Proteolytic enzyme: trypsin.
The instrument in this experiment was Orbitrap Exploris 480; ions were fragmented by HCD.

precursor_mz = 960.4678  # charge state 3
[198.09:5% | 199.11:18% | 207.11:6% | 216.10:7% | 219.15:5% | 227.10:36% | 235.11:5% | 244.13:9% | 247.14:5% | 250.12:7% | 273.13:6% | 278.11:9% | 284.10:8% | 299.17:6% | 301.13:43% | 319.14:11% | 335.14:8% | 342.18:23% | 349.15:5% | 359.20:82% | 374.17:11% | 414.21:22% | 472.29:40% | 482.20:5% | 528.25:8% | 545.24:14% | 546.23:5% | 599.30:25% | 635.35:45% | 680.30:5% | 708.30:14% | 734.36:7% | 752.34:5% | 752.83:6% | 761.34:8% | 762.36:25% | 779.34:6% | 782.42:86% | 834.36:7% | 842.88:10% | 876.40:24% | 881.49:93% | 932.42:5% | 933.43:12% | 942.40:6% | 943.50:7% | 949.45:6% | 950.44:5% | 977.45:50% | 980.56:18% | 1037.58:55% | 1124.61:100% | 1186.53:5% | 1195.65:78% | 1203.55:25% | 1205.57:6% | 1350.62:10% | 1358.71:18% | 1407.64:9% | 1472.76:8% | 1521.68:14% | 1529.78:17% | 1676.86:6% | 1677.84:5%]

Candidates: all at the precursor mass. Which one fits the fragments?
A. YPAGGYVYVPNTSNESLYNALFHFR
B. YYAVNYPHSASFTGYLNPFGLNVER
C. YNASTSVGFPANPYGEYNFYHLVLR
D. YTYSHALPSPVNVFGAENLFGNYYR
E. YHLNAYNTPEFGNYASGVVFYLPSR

YHLNAYNTPEFGNYASGVVFYLPSR, choice E.

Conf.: 99%
Peaks accounted for: {"198.09": "int NT-H2O", "199.11": "int TP", "207.11": "int AY-CO", "216.10": "int NT", "219.15": "int VF-CO", "227.10": "int PE", "235.11": "int AY", "244.13": "int SGV", "247.14": "int VF", "250.12": "int YN-CO", "273.13": "a2", "278.11": "int YN", "299.17": "int LNA", "301.13": "b2", "319.14": "int FGN", "335.14": "int GNY", "342.18": "y3-NH3", "349.15": "int NAY", "359.20": "y3", "374.17": "int PEF", "414.21": "b3", "472.29": "y4", "482.20": "int FGNY", "528.25": "b4", "545.24": "int PEFGN", "599.30": "b5", "635.35": "y5", "708.30": "int PEFGNY", "734.36": "a6", "752.34": "b13-H2O(2+)", "752.83": "b13-NH3(2+)", "761.34": "b13(2+)", "762.36": "b6", "782.42": "y6", "834.36": "b14-NH3(2+)", "842.88": "b14(2+)", "876.40": "b7", "881.49": "y7", "949.45": "a8", "977.45": "b8", "980.56": "y8", "1037.58": "y9", "1124.61": "y10", "1186.53": "b10-NH3", "1195.65": "y11", "1203.55": "b10", "1350.62": "b11", "1358.71": "y12", "1407.64": "b12", "1472.76": "y13", "1521.68": "b13", "1529.78": "y14", "1676.86": "y15"}